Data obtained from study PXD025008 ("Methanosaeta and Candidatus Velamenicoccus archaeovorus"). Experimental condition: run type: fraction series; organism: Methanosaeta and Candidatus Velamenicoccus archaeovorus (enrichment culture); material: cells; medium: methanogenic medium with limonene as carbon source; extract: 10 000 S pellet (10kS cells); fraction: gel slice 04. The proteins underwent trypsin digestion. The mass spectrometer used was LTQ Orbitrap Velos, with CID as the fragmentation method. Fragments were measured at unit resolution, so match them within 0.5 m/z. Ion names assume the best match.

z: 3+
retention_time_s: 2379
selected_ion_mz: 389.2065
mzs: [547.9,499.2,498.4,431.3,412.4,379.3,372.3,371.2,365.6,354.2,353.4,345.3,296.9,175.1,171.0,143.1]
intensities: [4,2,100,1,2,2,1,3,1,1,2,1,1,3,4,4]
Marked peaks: 143.1 is a2 | 171.0 is b2 | 175.1 is y1 | 498.4 is y8++ | 547.9 is y9++
Possible peptides:
#1 AVGDFELMKR, probable
Calculated mass: 1164.5961 Da; Precursor mass error: +1.3 ppm; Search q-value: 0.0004; Observed mass: 1164.598 Da; Residues whose order the peaks leave open: G3-K9